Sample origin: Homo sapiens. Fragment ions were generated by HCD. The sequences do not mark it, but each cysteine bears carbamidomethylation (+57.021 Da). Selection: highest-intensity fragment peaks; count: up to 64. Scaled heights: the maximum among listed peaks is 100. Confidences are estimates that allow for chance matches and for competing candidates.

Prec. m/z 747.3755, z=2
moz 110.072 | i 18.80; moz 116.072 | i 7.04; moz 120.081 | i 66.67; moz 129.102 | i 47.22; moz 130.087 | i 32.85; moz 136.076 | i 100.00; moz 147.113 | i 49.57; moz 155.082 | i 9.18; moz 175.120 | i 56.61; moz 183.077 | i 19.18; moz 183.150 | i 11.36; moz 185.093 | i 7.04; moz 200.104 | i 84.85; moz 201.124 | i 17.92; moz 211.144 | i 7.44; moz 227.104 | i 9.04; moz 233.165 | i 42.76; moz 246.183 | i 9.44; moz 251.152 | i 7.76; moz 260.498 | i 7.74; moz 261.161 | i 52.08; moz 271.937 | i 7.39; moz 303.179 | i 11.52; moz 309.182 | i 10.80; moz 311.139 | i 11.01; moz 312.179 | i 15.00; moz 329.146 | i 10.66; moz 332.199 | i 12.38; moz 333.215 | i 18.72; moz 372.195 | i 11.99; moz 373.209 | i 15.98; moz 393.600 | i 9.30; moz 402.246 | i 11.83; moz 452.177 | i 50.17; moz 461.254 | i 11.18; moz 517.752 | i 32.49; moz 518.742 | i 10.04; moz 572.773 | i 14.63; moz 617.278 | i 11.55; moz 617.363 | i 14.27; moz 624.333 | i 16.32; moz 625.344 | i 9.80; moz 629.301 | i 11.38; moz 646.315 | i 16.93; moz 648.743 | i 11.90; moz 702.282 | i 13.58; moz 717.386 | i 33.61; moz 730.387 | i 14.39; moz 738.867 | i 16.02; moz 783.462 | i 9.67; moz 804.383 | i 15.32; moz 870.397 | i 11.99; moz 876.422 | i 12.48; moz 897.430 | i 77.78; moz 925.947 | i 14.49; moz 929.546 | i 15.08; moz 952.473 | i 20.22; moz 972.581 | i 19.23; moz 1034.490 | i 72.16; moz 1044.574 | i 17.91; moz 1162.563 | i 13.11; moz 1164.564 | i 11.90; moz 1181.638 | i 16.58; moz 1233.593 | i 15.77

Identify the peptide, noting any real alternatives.
FLAQHGSEYQSVK
Estimated confidence: 0.99

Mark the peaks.
110.072	Imm-H
120.081	Imm-F
129.102	y1-H2O
130.087	y1-NH3
136.076	Imm-Y
147.113	y1
200.104	int. AQ
233.165	a2
246.183	y2
261.161	b2
332.199	b3
333.215	y3
517.752	y9++
572.773	y10-H2O++
624.333	y5
738.867	parent-NH3++
897.430	y8
1034.490	y9
1162.563	y10
1233.593	y11

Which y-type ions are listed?
y1, y2, y3, y5, y8, y9, y10 and y11.

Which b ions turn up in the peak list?
b2 and b3.

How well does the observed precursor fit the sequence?
theoretical_mz=747.3728; error=+3.6 ppm.